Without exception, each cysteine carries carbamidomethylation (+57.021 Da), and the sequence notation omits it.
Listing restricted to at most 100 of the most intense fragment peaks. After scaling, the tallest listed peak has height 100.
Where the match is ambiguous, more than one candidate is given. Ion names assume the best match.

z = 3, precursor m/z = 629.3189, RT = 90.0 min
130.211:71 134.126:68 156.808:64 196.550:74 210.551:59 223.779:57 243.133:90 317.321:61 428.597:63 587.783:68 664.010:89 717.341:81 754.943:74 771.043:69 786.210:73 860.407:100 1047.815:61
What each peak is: 243.133 is b2; 587.783 is y12^2; 860.407 is y8
Possible peptides:
1) LELQDIGGTVDHGTAFGR, tentative
Neutral mass: 1884.935 Da

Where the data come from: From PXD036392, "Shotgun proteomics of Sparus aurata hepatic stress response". Taxonomy: Sparus aurata. Liver proteins extracted in urea/thiourea/CHAPS, cleaned up, SP3 digestion with Trypsin/LysC; 500 ng peptides on nanoLC (50 cm C18 EASY-Spray) coupled to Q Exactive, positive-mode DDA top-10 HCD, label-free. The sample: material: liver; trial: overcrowding; time: 54 days. Enzyme: trypsin. Spectra were acquired on Q Exactive.